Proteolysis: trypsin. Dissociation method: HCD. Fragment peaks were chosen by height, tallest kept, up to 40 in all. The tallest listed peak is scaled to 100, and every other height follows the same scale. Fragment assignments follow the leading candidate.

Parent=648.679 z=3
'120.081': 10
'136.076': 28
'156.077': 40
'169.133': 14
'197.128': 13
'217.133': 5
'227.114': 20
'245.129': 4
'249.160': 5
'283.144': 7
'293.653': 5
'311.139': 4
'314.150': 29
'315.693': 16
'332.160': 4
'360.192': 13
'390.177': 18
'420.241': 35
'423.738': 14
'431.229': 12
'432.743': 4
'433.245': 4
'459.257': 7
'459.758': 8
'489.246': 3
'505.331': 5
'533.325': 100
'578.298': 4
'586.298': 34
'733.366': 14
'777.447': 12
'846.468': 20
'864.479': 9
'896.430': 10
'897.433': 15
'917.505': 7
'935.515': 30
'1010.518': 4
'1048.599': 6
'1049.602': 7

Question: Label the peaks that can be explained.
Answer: y1 +H 156.08, y2 +A 227.11, y3 +Y 390.18, y4 +V 489.25, y4^2 245.13, y5 +P 586.30, y5^2 293.65, y6 +F 733.37, y7 +Y 896.43, b1 +[TMTpro]-D 420.24, b2 +I 533.33, b4 +PF 777.45, b5 +S 864.48, b6 +A 935.52, b7 +I 1048.60, b5-H2O 846.47, b6-H2O 917.51, a2 505.33, internal PV-CO 169.13, internal PV 197.13, internal YF-CO 283.14, internal YF 311.14, internal PFS-H2O 314.15, internal PFS 332.16, internal PVY 360.19, internal PVYA 431.23, F immonium 120.08, Y immonium 136.08, b7 isotope 1049.60

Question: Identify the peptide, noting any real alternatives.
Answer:
  [TMTpro]-DIPFSAIYFPVYAH, probability 99%

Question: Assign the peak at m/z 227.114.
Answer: Peak m/z 227.114 -> y2: the last 2 residues (AH), charge 1+.

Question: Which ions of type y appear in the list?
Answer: y1, y2, y3, y4, y5, y6 and y7.